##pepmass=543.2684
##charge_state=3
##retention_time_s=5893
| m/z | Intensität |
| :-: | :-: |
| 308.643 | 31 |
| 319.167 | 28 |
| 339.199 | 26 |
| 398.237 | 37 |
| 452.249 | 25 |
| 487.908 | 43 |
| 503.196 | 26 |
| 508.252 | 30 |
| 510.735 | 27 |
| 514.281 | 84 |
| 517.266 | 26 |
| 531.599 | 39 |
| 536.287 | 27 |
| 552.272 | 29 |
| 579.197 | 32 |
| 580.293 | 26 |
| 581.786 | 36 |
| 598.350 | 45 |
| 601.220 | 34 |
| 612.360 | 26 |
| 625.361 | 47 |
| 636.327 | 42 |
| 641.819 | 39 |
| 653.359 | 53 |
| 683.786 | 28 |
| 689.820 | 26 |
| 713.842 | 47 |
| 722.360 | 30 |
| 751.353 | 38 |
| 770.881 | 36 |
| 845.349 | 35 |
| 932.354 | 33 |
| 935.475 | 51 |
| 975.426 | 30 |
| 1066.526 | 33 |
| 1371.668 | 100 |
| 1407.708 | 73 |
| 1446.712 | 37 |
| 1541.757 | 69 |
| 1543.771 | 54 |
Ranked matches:
* SPAGLQVLNDYLADK with an aluminium ion in place of three protons (+23.958 Da) (unlocalised): 0.35
Observed mass: 1626.783 Da
Peak assignments:
- b6-H2O, 536.287
- b7-NH3, 636.327
- b7, 653.359
- y13-NH3^2, 713.842
- y13^2, 722.360
- y14^2, 770.881
- y8, 975.426

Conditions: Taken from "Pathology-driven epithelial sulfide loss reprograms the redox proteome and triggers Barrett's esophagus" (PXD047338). The analysed material came from Homo sapiens. Sample details: material: esophageal biopsy. Proteins were subjected to digestion with trypsin. Spectrometer: timsTOF Pro 2.